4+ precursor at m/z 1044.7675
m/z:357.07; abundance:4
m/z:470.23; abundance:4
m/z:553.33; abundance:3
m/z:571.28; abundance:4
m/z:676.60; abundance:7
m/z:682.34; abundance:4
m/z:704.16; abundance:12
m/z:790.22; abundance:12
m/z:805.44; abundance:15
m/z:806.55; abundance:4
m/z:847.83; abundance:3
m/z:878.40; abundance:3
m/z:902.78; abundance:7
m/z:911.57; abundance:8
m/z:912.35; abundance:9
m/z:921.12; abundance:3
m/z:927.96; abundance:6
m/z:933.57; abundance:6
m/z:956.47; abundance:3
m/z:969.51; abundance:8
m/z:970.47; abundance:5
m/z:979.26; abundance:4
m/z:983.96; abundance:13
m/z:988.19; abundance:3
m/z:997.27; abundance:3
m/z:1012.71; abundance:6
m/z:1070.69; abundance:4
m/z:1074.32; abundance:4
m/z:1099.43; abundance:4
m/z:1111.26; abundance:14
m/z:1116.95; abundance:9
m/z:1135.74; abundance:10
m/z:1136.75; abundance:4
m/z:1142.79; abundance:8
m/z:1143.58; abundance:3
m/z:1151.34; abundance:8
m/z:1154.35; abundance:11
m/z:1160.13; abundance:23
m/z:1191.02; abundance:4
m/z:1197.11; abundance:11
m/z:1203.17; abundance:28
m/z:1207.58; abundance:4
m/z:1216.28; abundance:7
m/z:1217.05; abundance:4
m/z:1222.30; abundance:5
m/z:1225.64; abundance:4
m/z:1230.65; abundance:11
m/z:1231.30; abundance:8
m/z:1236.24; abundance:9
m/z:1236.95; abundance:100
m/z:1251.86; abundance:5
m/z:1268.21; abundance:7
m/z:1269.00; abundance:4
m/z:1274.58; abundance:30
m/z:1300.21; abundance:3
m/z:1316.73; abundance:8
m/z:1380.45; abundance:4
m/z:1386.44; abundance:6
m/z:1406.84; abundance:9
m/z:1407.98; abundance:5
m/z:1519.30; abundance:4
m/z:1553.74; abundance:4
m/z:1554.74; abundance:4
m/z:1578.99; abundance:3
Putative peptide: (ac)-ADQLTEEQIAEFQEAFSLFDKDGDGTITTKELGTVMR, probability 90%
Modifications: acetylation on the N-terminus; Bond coverage: 17 of 36; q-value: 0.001; Taxon: Bos taurus
Peak annotations: 357.07 b3; 470.23 b4; 553.33 b5-H2O; 571.28 b5; 676.60 y6; 682.34 b6-H2O; 704.16 y13++; 790.22 y15++; 805.44 y7; 806.55 y7 iso1; 911.57 y17++; 933.57 y8; 1070.69 b9; 1099.43 y20++; 1116.95 y30+++; 1135.74 y10; 1136.75 y10 iso1; 1142.79 y21++; 1216.28 y22++; 1230.65 y11-H2O or y33-H2O+++; 1251.86 y23++; 1380.45 y25++; 1406.84 y13; 1407.98 y13 iso1; 1553.74 y28++; 1578.99 y15

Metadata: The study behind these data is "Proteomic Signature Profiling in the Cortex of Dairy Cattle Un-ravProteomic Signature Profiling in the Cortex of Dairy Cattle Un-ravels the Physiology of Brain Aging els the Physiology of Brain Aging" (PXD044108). Material from Bos taurus was analysed. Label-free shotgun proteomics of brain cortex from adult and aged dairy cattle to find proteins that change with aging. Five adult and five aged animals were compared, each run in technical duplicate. Digest: trypsin. Instrument: LTQ Orbitrap, CID. Fragment masses are of low resolution, good to about 0.5 m/z.